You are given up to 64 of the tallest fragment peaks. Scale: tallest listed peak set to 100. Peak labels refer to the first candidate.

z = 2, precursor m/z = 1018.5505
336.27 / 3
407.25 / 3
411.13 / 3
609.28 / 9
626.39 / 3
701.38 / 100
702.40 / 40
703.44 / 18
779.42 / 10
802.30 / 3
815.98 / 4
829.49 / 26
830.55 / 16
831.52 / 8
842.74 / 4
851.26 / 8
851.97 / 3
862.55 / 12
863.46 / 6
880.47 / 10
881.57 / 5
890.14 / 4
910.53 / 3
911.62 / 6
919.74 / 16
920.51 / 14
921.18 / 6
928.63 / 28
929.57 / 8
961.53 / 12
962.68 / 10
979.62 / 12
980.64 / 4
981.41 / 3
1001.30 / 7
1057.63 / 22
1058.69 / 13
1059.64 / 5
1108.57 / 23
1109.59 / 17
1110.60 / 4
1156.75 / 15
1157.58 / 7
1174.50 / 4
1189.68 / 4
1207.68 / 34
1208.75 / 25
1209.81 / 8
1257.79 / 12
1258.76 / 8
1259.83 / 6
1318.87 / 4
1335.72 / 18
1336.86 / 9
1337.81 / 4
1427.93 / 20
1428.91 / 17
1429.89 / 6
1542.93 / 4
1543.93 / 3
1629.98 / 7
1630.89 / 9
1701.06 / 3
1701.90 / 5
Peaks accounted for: 336.27 is b3, 407.25 is b4, 609.28 is b6, 701.38 is y6, 702.40 is y6 isotope, 779.42 is b7, 829.49 is y7, 830.55 is y7 isotope, 862.55 is b8-H2O, 880.47 is b8, 881.57 is b8 isotope, 911.62 is y8-NH3, 919.74 is y16(2+), 928.63 is y8, 929.57 is y8 isotope, 961.53 is b9-H2O, 979.62 is b9, 980.64 is b9 isotope, 1057.63 is y9, 1058.69 is y9 isotope, 1108.57 is b10, 1109.59 is b10 isotope, 1156.75 is y10, 1157.58 is y10 isotope, 1189.68 is b11-H2O, 1207.68 is b11, 1208.75 is b11 isotope, 1257.79 is y11, 1258.76 is y11 isotope, 1318.87 is b12-NH3, 1335.72 is b12, 1336.86 is b12 isotope, 1427.93 is y12, 1428.91 is y12 isotope, 1542.93 is y13, 1543.93 is y13 isotope, 1629.98 is y14, 1701.06 is y15
Suggested sequence: VVHASDK(+42.01)TVEVKPGMK(+42.01)AR
Confidence: 0.90
Modified residues: acetylation on K7 and acetylation on K16 | Monoisotopic mass: 2035.0884 Da | Matched intensity: 79% | Bonds covered: 11 of 17 | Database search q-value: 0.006 | Measured neutral mass: 2035.086 Da | Order not fixed by the main ion series: P13-R18

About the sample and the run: The sample material stems from Homo sapiens. The protein sample was treated with trypsin for digestion. The mass spectrometer used was LTQ Orbitrap Elite, with CID as the fragmentation method. Fragment masses are of low resolution, good to about 0.5 m/z.